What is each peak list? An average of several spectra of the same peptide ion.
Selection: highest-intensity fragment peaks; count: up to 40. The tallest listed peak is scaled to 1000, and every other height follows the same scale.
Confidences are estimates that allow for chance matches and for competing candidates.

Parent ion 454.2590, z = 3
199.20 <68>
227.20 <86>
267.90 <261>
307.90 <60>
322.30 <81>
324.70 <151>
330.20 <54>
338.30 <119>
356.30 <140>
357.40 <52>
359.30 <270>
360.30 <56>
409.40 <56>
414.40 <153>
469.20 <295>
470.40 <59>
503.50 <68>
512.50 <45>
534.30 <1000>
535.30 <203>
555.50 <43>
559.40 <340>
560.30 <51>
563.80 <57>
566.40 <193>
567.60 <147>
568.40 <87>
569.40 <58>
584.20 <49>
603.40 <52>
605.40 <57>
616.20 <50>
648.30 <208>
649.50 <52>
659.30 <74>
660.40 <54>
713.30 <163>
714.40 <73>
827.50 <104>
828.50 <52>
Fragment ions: 199.20 is a2, 227.20 is b2, 267.90 is y4++, 324.70 is y5++, 338.30 is y2, 356.30 is b3, 414.40 is b7++, 469.20 is b4, 470.40 is b4 M+1, 512.50 is b9++, 534.30 is y4, 535.30 is y4 M+1, 566.40 is b5, 648.30 is y5, 713.30 is b6, 714.40 is b6 M+1, 827.50 is b7, 828.50 is b7 M+1
Candidate: LLEIPFNPVYR, probability 99%
PTMs: none
Chemical formula: C66H101N15O16
Calculated mass: 1359.7551 Da
Explained intensity: 64%
Bond coverage: 7 of 10
Protein: Esterase FrsA (frsA, P04335)
Protein's organism: Escherichia coli

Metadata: The sample originates from Escherichia coli. Fragment ions were generated by CID. Fragment m/z values are accurate only to about 0.5.